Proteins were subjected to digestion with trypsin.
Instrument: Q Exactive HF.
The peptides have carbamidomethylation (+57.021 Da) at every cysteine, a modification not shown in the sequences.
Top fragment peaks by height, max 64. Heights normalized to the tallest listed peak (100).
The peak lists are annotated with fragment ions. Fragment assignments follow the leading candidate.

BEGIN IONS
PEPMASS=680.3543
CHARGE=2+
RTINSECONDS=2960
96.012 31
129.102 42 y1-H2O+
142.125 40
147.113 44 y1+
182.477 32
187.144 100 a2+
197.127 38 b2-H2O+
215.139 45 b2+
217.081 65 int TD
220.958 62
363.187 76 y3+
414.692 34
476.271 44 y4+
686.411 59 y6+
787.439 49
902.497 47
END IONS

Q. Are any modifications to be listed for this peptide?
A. None to report.

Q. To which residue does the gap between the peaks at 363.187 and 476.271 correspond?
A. gap=113.084; residue=leucine or isoleucine (L/I); residue mass=113.084

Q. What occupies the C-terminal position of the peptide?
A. Lysine [K].

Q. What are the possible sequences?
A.
  ITDQDTPIISEK [high, 99%]

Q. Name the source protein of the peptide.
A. ATP-dependent Clp protease ATP-binding subunit ClpE (clpE, A0A0H2ZNG6, Streptococcus pneumoniae), residues 405 to 416.

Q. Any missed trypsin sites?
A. No missed sites.

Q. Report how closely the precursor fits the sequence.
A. theoretical_mz=680.3537; error=+0.8 ppm.

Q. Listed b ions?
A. b2.